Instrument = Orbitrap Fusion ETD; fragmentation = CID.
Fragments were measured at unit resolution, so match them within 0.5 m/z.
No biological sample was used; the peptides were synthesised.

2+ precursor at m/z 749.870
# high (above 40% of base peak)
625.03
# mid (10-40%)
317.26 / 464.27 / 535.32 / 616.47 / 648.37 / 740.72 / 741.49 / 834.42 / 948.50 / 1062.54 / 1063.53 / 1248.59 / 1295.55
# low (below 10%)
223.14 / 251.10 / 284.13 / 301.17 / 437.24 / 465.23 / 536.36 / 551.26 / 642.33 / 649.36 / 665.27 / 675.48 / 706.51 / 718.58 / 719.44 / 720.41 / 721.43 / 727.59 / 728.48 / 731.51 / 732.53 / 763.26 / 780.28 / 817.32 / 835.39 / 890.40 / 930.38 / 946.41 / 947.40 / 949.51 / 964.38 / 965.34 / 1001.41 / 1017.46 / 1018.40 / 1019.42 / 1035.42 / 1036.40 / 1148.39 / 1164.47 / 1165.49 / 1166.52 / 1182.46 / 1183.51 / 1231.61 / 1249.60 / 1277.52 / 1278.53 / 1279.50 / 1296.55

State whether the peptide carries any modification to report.
No modification to report.

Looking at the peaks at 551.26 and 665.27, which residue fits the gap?
The two peaks differ by 114.01; this matches asparagine (N), residue mass 114.04.

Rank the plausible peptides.
SYWNNDALAFLGK (99%)

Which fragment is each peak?
y11 2+ = 625.03; y10 = 1062.54; y4 = 464.27; y5 = 535.32; y9 = 948.50; y11 = 1248.59; y8 = 834.42; p-H2O 2+ = 740.72; y3 = 317.26; y10 iso1 = 1063.53; b11 = 1295.55; y6 = 648.37; y7 = 719.44; b9 = 1035.42; b10 = 1182.46; b9-NH3 = 1018.40; y11 iso1 = 1249.60; b11 iso1 = 1296.55; b8-NH3 = 947.40; b10-NH3 = 1165.49; b11-NH3 = 1278.53; y5 iso1 = 536.36; y8 iso1 = 835.39; b8 = 964.38; b10 iso1 = 1183.51; y4 iso1 = 465.23; y9 iso1 = 949.51; b9 iso1 = 1036.40; b3 = 437.24; b10-NH3 iso1 = 1166.52; b9-H2O = 1017.46; y12 2+ = 706.51; y6 iso1 = 649.36; a2 = 223.14; b5 = 665.27; b9-NH3 iso1 = 1019.42; b6 = 780.28; y7 iso1 = 720.41; b11-H2O = 1277.52; y8-NH3 = 817.32; b6-NH3 = 763.26; b10-H2O = 1164.47; b8-H2O = 946.41; b2 = 251.10; y11-NH3 = 1231.61; b8 iso1 = 965.34; b11-NH3 iso1 = 1279.50; b4 = 551.26